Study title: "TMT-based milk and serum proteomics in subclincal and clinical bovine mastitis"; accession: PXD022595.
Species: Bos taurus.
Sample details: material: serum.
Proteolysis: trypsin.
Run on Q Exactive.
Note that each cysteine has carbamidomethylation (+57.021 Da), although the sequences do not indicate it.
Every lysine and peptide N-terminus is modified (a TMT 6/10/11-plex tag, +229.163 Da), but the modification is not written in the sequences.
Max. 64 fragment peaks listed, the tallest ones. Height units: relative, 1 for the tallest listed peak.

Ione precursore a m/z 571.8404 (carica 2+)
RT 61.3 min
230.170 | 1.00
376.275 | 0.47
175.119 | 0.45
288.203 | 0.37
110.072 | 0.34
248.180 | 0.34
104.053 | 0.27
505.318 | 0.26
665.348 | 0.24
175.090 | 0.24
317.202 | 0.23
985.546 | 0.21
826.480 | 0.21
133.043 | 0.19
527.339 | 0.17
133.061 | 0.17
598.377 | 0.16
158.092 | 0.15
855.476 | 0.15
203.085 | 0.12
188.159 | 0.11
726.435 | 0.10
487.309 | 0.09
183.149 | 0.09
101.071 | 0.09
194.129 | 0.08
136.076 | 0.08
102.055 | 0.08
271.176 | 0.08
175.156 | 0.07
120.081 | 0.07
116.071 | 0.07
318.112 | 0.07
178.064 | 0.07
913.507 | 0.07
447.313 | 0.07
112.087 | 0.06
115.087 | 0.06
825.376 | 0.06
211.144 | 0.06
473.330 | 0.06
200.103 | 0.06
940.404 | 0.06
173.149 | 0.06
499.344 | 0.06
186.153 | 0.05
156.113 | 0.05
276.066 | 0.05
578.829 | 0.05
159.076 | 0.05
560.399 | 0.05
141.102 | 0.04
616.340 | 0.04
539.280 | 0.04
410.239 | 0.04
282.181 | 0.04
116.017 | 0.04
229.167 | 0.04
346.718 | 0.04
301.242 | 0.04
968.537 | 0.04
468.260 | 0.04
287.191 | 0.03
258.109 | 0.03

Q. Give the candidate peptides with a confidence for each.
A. SPLAQELR
Probability: 99%

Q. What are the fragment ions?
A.
- 175.119: y1+ +R
- 288.203: y2+ +L
- 616.340: y5+ +AQE
- 826.480: y7+ +PL
- 317.202: b1+ +S
- 527.339: b3+ +PL
- 598.377: b4+ +A
- 726.435: b5+ +Q
- 855.476: b6+ +E
- 158.092: y1-NH3+
- 271.176: y2-NH3+
- 499.344: a3+
- 282.181: internal-PLA
- 410.239: internal-PLAQ
- 539.280: internal-PLAQE
- 101.071: imm(Q)
- 102.055: imm(E)
- 112.087: imm(R-NH3)
- 230.170: tag ion

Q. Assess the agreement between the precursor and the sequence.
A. Calculated m/z: 571.8402; error: +0.4 ppm.

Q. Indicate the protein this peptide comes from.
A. Apolipoprotein A-I (APOA1, P15497), residues 165 to 172.

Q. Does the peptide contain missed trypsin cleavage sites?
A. None present.